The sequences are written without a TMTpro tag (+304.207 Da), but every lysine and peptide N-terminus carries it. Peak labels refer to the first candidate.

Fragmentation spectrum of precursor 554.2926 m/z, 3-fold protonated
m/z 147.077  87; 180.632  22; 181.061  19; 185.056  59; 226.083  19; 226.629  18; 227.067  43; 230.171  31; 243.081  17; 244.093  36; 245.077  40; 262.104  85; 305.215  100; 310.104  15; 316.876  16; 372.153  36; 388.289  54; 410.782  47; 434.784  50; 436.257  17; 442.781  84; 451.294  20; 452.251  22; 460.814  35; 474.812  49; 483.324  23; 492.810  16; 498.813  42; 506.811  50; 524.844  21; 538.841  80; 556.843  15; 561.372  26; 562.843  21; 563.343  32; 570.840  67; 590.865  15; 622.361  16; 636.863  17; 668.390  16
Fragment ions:
mz,ion
147.08,y1
244.09,y2-H2O
245.08,y2-NH3
262.10,y2
305.22,tag ion
372.15,y3-H2O
442.78,b2^2
452.25,b1
506.81,b3^2
570.84,b4^2
Matches: {"M[Oxidation]KQQMQDQ": "90%", "MKQQM[Oxidation]QDQ": "10%"}
Elemental formula: C56[13C]14H119N15[15N]4O22S2
Monoisotopic mass: 1659.8570 Da
Precursor mass error: -0.6 ppm
Explained intensity: 41%
Backbone bonds with an ion: 6 of 7
From protein: Septin-5 (Septin5, Q9Z2Q6)
Species: Mus musculus
Order not shown by the fragments: M5-Q6

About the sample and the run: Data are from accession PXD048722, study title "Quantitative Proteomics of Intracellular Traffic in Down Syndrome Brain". The biological source of the sample is Mus musculus. Sample conditions: strain: Ts65Dn x B6C3F1 offspring; material: cerebral cortex synaptic fraction; extract: Triton-insoluble synaptic fraction. Proteolysis was carried out with trypsin. Data acquired on Orbitrap Fusion.